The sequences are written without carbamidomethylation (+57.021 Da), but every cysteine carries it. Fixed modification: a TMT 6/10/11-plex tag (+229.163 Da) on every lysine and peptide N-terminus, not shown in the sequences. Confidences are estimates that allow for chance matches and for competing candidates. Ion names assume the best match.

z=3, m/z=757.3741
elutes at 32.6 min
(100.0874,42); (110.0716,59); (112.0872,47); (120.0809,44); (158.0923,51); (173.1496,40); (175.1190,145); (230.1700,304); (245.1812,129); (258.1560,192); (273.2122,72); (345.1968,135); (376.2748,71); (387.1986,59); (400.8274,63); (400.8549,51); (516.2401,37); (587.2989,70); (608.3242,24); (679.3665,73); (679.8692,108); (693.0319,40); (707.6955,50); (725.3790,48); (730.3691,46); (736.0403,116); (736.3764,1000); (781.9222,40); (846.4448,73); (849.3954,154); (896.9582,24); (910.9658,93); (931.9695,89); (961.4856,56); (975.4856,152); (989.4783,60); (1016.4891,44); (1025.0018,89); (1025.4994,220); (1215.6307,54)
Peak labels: {"Imm-R-NH3": 112.09, "Imm-F": 120.08, "y1-NH3": 158.09, "y1": 175.12, "intact tag": 230.17, "y2-CH4SO": 258.16, "b1": 345.20, "y3-CH4SO": 387.20, "y4-CH4SO": 516.24, "b4": 587.30, "prec-CH4SO+++": 736.04, "b6": 849.40}
Best hit: DAGNFDQNKLEEEM(+15.99)R (prob. 90%)
Modified residues: oxidation on M14
Bond coverage: 4 of 14
Species: Rattus norvegicus
Neutral mass: 2269.100 Da
Residues whose order the peaks leave open: A2-N4, F5-D6, Q7-M14

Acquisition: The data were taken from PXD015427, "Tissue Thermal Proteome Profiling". The sample derives from Rattus norvegicus. The proteins had been digested by trypsin. The instrument was Q Exactive, and the fragmentation method was HCD.